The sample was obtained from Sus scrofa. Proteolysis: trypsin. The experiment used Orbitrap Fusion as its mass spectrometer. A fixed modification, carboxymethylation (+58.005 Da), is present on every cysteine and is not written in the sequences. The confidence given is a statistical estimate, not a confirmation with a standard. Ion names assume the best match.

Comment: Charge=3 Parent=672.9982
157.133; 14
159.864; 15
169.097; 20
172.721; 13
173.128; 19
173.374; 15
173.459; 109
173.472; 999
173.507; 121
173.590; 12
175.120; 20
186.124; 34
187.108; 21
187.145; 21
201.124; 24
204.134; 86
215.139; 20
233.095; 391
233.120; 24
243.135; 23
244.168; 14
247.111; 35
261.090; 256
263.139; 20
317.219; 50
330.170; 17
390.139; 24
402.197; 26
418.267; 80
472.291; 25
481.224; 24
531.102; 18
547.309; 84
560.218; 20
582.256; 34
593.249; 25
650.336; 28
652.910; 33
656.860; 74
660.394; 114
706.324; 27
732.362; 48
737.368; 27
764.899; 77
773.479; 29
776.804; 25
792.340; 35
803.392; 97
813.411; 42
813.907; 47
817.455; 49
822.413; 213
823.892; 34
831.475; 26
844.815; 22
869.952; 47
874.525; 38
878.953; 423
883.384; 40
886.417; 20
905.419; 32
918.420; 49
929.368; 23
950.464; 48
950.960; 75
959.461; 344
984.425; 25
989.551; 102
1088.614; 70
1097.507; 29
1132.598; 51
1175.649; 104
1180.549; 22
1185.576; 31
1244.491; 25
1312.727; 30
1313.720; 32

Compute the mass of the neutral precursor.
2015.973 Da = 3 × (m/z − 1.00728).

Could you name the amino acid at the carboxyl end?
Lysine, i.e. K.

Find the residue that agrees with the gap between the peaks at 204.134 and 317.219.
gap=113.085; residue=leucine or isoleucine (L/I); residue mass=113.084

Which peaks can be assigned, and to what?
204.134 y2 | 317.219 y3 | 418.267 y4 | 547.309 y5 | 660.394 y6 | 773.479 y7 | 874.525 y8 | 989.551 y9 | 1088.614 y10 | 1175.649 y11 | 656.860 y12++ | 764.899 y14++ | 822.413 y15++ | 878.953 y16++ | 959.461 y17++ | 261.090 b2 | 929.368 b8 | 186.124 y2-H2O | 187.108 y2-NH3 | 201.124 y4-NH3++ | 813.411 y15-H2O++ | 869.952 y16-H2O++ | 950.464 y17-H2O++ | 233.095 a2 | 187.145 int(TL-CO) | 215.139 int(TL) | 243.135 int(LE) | 813.907 y15-H2O++ isotope | 950.960 y17-H2O++ isotope

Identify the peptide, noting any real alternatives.
VCIDSEHSVDTLLETLGK - confident, 99%